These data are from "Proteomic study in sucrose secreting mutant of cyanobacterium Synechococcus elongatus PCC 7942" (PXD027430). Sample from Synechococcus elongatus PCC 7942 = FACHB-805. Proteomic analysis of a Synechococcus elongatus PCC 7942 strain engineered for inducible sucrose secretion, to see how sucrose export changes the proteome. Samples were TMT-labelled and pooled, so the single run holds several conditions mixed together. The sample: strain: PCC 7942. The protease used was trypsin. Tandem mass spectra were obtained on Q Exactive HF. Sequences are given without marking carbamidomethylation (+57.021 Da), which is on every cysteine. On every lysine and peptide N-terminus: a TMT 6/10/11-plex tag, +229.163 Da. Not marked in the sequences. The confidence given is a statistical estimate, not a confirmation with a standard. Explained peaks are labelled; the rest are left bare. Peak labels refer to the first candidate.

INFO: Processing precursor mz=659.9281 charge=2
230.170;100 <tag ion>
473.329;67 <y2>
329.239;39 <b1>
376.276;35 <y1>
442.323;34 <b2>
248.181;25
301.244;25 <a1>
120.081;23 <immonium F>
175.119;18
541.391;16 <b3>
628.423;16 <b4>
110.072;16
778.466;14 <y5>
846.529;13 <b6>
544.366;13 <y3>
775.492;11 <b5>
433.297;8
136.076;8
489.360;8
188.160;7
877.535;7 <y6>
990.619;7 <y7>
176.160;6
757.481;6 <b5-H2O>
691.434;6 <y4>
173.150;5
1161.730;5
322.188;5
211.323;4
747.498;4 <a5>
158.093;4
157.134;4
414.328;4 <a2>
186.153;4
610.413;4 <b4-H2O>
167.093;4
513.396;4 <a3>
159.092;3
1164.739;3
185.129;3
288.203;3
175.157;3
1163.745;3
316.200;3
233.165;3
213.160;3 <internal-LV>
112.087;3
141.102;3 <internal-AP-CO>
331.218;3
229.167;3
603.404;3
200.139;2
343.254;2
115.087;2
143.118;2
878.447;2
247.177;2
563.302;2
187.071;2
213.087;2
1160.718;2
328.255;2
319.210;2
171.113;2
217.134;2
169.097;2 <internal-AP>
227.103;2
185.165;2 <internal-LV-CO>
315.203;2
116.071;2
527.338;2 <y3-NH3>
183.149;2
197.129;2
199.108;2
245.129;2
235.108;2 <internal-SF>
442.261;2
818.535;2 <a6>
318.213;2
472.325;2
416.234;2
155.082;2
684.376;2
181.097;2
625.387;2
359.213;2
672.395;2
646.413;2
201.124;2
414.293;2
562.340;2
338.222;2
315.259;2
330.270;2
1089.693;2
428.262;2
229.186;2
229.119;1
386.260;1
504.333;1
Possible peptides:
- VLVSFAPK (confidence 99%)
Formula: C58[13C]8H109N11[15N]2O14 | Calculated mass: 1317.8426 Da | Precursor error: -0.7 ppm | Backbone bonds with an ion: 7 of 7 | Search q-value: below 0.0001 | Observed mass: 1317.842 Da | Order not fixed by the main ion series: none